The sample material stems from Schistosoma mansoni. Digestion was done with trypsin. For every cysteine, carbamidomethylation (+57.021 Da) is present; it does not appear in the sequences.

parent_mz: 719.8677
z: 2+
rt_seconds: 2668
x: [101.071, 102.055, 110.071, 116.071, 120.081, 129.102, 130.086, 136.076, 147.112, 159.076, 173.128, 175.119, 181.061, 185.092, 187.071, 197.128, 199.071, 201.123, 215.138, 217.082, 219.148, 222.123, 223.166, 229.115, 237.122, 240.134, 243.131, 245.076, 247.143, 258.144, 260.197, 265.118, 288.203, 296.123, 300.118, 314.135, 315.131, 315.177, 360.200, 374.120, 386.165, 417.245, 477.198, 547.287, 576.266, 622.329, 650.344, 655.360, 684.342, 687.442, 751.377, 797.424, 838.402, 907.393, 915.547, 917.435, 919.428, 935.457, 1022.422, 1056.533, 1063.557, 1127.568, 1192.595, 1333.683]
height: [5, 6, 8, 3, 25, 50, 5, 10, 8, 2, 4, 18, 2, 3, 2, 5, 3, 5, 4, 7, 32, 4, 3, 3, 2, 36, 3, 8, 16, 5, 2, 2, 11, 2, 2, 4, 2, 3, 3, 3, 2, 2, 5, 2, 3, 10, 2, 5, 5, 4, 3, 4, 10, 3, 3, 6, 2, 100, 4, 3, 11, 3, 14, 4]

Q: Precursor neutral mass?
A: Take the m/z, subtract 1.00728, multiply what remains by 2, and you get 1437.721 Da.

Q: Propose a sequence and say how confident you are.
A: FVEKPSEYVANR (confident)

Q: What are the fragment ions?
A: 175.119 (y1+) | 360.200 (y3+) | 622.329 (y5+) | 751.377 (y6+) | 838.402 (y7+) | 935.457 (y8+) | 1063.557 (y9+) | 1192.595 (y10+) | 247.143 (b2+) | 917.435 (y8-H2O+) | 219.148 (a2+) | 185.092 (PS internal) | 199.071 (SE-H2O internal) | 217.082 (SE internal) | 240.134 (EK-H2O internal) | 258.144 (EK internal) | 296.123 (PSE-H2O internal) | 314.135 (PSE internal) | 477.198 (PSEY internal) | 576.266 (PSEYV internal) | 102.055 (imm. E) | 120.081 (imm. F) | 136.076 (imm. Y)

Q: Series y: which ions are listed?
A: y1, y3, y5, y6, y7, y8, y9 and y10.

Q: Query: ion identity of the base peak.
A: The signal at m/z 935.457 is annotated y8+: the last 8 residues (PSEYVANR), charge 1+.